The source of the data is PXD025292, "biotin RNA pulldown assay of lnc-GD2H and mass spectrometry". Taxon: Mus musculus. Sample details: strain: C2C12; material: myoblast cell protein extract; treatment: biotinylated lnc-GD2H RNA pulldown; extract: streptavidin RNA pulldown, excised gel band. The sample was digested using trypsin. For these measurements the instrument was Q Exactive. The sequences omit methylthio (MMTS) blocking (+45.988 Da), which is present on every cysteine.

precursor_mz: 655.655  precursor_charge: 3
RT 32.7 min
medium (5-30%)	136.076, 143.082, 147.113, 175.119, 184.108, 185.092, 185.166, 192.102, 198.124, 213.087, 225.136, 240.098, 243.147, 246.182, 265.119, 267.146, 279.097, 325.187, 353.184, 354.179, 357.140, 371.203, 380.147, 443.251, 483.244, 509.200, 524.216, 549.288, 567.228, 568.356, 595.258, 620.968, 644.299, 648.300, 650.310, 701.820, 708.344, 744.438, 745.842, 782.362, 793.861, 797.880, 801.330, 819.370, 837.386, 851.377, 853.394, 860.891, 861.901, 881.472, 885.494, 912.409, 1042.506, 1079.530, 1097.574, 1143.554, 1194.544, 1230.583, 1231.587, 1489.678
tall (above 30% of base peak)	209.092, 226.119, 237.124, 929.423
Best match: NKQGLETDNKELACEVK
Assignment confidence: 0.99
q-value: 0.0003
Taxon: Mus musculus
Neutral mass: 1963.943 Da
Stretches of unproven order: N1-K2, G4-E6, C14-E15
Assigned peaks: y1+ at 147.11 | b2-H2O+ at 225.14 | b2-NH3+ at 226.12 | b2+ at 243.15 | y2+ at 246.18 | b3-NH3+ at 354.18 | b3+ at 371.20 | y8++ at 483.24 | y4+ at 524.22 | y5+ at 595.26 | y11++ at 648.30 | y6+ at 708.34 | y14++ at 797.88 | y7-H2O+ at 819.37 | y7+ at 837.39 | b15-H2O++ at 851.38 | y15-NH3++ at 853.39 | y15++ at 861.90 | y9+ at 1079.53 | y10+ at 1194.54